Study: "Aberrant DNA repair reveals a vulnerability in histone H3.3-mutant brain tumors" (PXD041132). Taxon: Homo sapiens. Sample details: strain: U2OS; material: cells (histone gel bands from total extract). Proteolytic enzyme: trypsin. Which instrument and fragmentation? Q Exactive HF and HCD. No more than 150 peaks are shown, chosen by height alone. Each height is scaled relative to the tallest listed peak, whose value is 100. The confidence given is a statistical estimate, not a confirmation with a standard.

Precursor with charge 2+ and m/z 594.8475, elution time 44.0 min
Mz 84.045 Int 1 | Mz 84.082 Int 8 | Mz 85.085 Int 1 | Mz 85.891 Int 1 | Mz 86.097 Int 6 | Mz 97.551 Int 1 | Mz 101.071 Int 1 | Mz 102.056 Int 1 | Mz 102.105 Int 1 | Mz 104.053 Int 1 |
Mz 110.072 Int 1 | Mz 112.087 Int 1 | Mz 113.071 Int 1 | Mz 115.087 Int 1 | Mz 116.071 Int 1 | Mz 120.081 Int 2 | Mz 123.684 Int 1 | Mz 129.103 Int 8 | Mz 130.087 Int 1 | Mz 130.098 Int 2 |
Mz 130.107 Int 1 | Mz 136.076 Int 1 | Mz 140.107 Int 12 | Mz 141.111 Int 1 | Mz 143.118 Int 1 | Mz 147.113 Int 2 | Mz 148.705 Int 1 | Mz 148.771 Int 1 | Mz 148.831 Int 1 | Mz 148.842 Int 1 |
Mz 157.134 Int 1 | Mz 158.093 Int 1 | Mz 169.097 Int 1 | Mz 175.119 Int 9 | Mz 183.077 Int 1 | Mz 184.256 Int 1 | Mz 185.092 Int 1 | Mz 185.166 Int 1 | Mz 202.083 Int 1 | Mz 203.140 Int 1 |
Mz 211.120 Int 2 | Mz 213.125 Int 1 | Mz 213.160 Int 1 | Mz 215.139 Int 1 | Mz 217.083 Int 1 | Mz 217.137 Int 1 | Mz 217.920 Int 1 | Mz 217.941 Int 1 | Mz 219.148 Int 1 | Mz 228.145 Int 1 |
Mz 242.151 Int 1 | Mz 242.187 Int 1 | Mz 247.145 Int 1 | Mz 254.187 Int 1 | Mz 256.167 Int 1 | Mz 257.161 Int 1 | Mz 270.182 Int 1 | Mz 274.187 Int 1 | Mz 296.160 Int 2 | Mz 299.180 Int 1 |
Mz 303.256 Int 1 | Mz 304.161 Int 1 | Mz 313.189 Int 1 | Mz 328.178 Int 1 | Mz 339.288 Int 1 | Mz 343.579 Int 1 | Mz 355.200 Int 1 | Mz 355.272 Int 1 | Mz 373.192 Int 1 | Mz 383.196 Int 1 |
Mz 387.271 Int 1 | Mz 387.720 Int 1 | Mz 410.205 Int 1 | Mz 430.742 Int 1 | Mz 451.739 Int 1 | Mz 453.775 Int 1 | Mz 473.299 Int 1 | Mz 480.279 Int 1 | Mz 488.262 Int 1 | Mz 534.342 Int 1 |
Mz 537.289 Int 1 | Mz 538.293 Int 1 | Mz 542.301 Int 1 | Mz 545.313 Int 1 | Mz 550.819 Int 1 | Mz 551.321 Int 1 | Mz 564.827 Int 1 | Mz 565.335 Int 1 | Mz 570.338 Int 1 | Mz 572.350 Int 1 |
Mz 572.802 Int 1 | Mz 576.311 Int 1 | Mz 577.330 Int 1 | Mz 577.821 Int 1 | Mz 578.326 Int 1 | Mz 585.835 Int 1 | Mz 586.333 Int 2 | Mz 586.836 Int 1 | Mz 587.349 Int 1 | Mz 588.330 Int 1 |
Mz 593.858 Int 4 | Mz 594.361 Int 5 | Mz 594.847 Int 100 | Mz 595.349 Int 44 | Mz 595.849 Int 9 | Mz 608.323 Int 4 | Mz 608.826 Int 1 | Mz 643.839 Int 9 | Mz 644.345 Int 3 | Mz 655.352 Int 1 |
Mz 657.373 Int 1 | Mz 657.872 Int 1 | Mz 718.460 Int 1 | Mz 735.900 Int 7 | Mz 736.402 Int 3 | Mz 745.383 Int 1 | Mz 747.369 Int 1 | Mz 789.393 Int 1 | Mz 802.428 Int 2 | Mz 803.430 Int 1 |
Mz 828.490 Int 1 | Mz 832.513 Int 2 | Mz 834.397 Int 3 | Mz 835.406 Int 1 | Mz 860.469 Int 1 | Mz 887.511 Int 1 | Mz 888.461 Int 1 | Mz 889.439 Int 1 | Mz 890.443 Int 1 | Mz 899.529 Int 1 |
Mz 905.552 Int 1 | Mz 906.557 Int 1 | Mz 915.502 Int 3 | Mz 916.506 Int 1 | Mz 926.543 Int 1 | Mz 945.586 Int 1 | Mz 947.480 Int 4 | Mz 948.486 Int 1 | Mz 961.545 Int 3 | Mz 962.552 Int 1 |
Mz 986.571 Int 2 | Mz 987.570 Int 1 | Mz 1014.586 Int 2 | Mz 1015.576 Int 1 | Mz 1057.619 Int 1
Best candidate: ARENK(prop)FIVR (0.90)
Calculated monoisotopic mass: 1187.6775 Da | Precursor mass error: +2.5 ppm | Cleavages seen: 7 of 8 | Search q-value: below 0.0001 | Taxon: Homo sapiens | Measured neutral mass: 1187.680 Da | Order taken from the database: A1-R2
Fragment assignments: 175.119 = y1, 274.187 = y2, 387.271 = y3, 534.342 = y4, 718.460 = y5, 832.513 = y6, 961.545 = y7, 228.145 = b2, 655.352 = b5, 328.178 = b5++, 802.428 = b6, 915.502 = b7, 1014.586 = b8, 158.093 = y1-NH3, 257.161 = y2-NH3, 550.819 = y8-NH3++, 211.120 = b2-NH3, 887.511 = a7, 986.571 = a8, 585.835 = p-H2O++, 586.333 = p-NH3++, 594.847 = p++, 84.045 = E-H2O immonium, 86.097 = L/I immonium, 102.056 = E immonium, 112.087 = R-NH3 immonium, 120.081 = F immonium, 551.321 = y8-NH3++ M+1, 586.836 = p-NH3++ M+1, 595.349 = p++ M+1, 595.849 = p++ M+2, 803.430 = b6 M+1, 916.506 = b7 M+1, 962.552 = y7 M+1, 987.570 = a8 M+1